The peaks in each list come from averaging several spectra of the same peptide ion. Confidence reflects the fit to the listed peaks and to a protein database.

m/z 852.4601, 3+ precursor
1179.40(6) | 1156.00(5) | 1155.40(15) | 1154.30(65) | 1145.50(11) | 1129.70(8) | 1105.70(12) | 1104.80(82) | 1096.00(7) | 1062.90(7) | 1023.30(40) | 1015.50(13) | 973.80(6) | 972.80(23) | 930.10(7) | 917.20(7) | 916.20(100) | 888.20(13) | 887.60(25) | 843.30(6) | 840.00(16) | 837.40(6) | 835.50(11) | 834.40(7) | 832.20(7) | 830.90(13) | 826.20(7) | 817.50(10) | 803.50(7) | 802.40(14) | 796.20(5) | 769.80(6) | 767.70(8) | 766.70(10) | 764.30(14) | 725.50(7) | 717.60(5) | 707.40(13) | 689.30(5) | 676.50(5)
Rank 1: TFVYTIGAVAVFATVGGVYHVQQK
Estimated confidence: 90%
Alternatives: nothing close
Elemental formula: C121H183N29O32
Calculated monoisotopic mass: 2554.3584 Da
Matched intensity: 66%
Protein match: Probable mitochondrial import receptor subunit tom70 (tom70, O14217)
Order not fixed by the main ion series: T1-F2, A8-A10, F12-V15, G16-V18, Y19-K24
Ion assignments: 707.40 = b6-H2O; 717.60 = y13 2+; 725.50 = b6; 766.70 = y14 2+; 802.40 = y6; 803.50 = y6 M+1; 835.50 = b8-H2O; 887.60 = y17 2+; 916.20 = y18 2+; 972.80 = y19 2+; 1015.50 = y9; 1023.30 = y20 2+; 1104.80 = y21 2+; 1154.30 = y22 2+

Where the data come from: Taxonomy: Schizosaccharomyces pombe. Fragmentation mode: CID. Fragment masses are of low resolution, good to about 0.5 m/z.